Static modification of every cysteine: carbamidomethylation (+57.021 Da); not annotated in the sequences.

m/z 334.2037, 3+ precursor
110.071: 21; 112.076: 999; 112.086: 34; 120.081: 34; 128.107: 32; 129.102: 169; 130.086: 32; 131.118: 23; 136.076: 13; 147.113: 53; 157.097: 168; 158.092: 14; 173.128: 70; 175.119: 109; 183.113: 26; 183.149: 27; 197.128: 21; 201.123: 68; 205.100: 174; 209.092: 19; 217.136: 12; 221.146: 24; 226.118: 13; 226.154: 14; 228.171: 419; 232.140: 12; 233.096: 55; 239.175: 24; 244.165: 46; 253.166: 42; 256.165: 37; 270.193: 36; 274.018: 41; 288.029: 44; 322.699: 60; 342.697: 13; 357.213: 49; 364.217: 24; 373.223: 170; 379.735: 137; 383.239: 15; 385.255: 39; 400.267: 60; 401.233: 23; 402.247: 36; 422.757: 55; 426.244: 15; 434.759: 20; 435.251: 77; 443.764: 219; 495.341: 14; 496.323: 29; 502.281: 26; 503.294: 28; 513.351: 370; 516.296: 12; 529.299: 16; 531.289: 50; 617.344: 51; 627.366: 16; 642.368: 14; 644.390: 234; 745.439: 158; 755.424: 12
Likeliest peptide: K(fo)VTMLRPK (medium); alternatively (fo)-KVTMLRPK (very low)
The peaks do not settle the modification site.
Observed mass: 999.589 Da
Explained peaks (first sequence):
m/z 112.086: Imm-R-NH3
m/z 129.102: a1
m/z 130.086: y1-NH3
m/z 147.113: y1
m/z 173.128: VT-CO internal
m/z 183.113: VT-H2O internal
m/z 201.123: VT internal
m/z 205.100: TM-CO internal
m/z 226.154: y2-H2O
m/z 228.171: a2
m/z 233.096: TM internal
m/z 244.165: y2
m/z 256.165: b2
m/z 270.193: LR internal
m/z 322.699: y5(2+)
m/z 357.213: b3
m/z 364.217: y6-H2O(2+)
m/z 373.223: y6(2+)
m/z 383.239: y3-NH3
m/z 400.267: y3
m/z 401.233: MLR internal
m/z 422.757: y7(2+)
m/z 495.341: y4-H2O
m/z 496.323: y4-NH3
m/z 502.281: TMLR internal
m/z 513.351: y4
m/z 627.366: y5-NH3
m/z 644.390: y5
m/z 745.439: y6

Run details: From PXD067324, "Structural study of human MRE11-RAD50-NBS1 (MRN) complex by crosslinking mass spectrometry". Sample from Homo sapiens. Conditions of this sample: material: purified recombinant MRN complex with ATM and DNA; strain: Expi293F (expression host); treatment: BS3 crosslinking with 80 bp dsDNA, ATP and ATM; extract: in-gel trypsin digest. The digest was prepared with trypsin. Data were collected on Orbitrap Exploris 480. Charge deconvolution was applied to those fragments whose charge was readable.